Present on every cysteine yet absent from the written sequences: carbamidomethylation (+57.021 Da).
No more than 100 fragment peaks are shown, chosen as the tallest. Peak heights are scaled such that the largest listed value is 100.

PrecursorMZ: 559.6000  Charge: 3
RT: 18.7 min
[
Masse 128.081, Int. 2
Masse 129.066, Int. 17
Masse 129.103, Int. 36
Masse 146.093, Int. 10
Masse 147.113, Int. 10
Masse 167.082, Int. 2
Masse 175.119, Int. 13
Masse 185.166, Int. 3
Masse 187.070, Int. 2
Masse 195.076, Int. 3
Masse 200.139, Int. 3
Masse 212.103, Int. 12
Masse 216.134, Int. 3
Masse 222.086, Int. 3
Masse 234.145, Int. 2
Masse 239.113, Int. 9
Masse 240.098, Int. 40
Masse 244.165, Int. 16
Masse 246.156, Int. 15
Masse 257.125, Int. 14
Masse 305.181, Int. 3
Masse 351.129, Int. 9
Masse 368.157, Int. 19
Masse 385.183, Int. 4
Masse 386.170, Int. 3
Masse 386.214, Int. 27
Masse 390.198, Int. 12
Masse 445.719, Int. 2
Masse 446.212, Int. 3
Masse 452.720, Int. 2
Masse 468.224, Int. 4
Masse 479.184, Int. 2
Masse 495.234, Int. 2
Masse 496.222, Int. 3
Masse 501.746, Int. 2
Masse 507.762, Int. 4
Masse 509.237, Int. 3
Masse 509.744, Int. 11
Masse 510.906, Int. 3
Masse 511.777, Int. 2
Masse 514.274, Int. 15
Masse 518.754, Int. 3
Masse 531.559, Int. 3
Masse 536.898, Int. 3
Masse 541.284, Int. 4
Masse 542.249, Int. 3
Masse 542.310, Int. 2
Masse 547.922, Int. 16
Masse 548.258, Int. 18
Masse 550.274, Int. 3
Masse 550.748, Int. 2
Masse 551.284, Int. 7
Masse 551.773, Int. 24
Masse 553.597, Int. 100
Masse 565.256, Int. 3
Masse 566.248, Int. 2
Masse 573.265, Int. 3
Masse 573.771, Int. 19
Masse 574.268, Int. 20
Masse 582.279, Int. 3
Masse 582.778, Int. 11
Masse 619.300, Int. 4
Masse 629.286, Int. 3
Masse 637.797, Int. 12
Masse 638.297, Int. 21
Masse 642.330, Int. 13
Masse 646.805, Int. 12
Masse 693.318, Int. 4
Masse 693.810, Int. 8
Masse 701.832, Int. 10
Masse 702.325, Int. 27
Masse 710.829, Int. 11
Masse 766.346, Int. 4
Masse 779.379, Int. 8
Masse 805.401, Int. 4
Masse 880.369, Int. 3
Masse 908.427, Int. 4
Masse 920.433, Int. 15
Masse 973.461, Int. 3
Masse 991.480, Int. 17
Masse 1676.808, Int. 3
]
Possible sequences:
  QQQQQQQ[Deamidated]HQQPNR, 85%
  QQQQQQ[Deamidated]QHQQPNR, 10%
Too few site-determining ions to place the modification firmly.
PTMs: deamidation on Q7
Calculated mass: 1675.7775 Da
Error: +0.4 ppm
Intensity explained: 52%
Backbone bonds with an ion: 10 of 12
Protein: GRB10-interacting GYF protein 2 (GIGYF2, Q6Y7W6)
Measured neutral mass: 1675.778 Da
Order not shown by the fragments: P11-N12
Labelled peaks, assuming the first: y_1 = 175.119, int(PN) = 212.103, b_2-H2O = 239.113, b_2-NH3 = 240.098, b_2 = 257.125, b_3-NH3 = 368.157, b_3 = 385.183, y_3 = 386.214, y_6²⁺ = 390.198, y_7-NH3²⁺ = 446.212, b_4-H2O = 495.234, b_4-NH3 = 496.222, y_4 = 514.274, y_8²⁺ = 518.754, prec-H2O³⁺ = 553.597, b_9-H2O²⁺ = 573.265, y_9-NH3²⁺ = 574.268, y_9²⁺ = 582.778, y_10-NH3²⁺ = 638.297, y_5 = 642.330, y_10²⁺ = 646.805, y_11-NH3²⁺ = 702.325, y_11²⁺ = 710.829, y_12-NH3²⁺ = 766.346, y_6 = 779.379, y_7 = 908.427

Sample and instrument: The sample comes from Homo sapiens. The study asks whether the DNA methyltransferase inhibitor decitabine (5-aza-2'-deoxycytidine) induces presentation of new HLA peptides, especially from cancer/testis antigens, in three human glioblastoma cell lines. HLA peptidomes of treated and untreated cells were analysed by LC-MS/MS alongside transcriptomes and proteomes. Fragmentation method: HCD.